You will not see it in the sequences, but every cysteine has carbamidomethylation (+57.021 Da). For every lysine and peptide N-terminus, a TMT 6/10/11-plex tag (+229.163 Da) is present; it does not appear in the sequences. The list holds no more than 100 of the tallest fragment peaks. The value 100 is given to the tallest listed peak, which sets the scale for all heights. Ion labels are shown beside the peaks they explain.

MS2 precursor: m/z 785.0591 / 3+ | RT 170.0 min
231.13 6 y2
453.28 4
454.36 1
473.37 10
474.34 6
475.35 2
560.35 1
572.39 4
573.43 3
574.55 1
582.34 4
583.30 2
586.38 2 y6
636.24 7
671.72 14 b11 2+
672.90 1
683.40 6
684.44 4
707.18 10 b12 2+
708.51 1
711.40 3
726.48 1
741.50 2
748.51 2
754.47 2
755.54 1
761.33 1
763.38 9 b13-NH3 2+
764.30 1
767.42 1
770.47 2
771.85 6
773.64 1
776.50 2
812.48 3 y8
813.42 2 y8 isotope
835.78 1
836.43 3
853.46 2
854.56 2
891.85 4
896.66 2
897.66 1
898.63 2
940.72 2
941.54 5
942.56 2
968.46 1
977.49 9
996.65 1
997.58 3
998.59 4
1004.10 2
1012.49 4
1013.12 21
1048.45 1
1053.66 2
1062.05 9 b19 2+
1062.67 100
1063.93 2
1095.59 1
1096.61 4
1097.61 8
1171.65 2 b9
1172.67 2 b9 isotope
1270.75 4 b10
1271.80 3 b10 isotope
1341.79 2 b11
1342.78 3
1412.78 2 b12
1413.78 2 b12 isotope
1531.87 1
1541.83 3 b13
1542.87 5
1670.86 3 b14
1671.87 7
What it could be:
1. LGLGIDEDEVAAEEPNAAVPD: good, 90%
Mods: only the fixed ones | Backbone bonds with an ion: 8 of 20 | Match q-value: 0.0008 | Source protein: Heat shock protein HSP 90-beta (HSP90AB1, P08238) | Taxon: Homo sapiens | Measured neutral mass: 2352.155 Da | Peptide ends: one end was not made by the enzyme | Order taken from the database: L1-E9, N16-V19, P20-D21

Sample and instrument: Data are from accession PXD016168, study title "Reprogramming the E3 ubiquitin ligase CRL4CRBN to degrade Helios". The sample under study is from Homo sapiens. Conditions of this sample: run type: fraction series; strain: Jurkat; material: cells; health: T-cell acute lymphoblastic leukemia cell line; time: 4 hours; tmt channels: vehicle (DMSO) x3, ALV1 1 µM, ALV2 1 µM; fraction: 23. Cleaved with trypsin. Data were collected with CID fragmentation on Orbitrap Fusion Lumos. MS2 resolution: low (0.5 m/z tolerance).